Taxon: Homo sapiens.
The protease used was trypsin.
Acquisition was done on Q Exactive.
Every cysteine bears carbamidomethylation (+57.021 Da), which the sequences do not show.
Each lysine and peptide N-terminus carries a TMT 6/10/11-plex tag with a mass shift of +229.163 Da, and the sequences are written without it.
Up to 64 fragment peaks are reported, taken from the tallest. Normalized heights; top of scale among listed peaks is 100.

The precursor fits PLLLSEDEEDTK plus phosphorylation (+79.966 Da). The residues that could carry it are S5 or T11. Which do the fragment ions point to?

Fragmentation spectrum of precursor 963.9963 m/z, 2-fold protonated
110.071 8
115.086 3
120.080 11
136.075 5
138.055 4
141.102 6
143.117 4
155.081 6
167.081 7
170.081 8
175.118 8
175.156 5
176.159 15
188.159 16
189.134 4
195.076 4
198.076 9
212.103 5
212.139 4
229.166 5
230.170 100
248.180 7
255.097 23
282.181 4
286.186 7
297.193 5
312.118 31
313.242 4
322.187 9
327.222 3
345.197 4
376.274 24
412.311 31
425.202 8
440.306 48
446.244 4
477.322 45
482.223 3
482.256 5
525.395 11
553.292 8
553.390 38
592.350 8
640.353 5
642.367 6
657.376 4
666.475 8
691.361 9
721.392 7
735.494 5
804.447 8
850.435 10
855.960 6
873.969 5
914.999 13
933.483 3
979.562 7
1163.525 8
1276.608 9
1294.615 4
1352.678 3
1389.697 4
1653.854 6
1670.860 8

Evidence: y2 at 477.322, y3 at 592.350 and y5 at 850.435. Fits S5. Does not fit T11. So it is S5: PLLLS(+79.97)EDEEDTK.

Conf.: 99%
Marked peaks:
ion	m/z
whole tag	230.170
b1	327.222
y1	376.274
a2	412.311
b2	440.306
y2	477.322
a3	525.395
b3	553.390
y3	592.350
b4	666.475
y4	721.392
b5-H3PO4	735.494
y5	850.435
p-H3PO4 2+	914.999
b7-H3PO4	979.562
y8-H3PO4	1163.525
y9-H3PO4	1276.608
b10-H3PO4	1352.678
y10-H3PO4	1389.697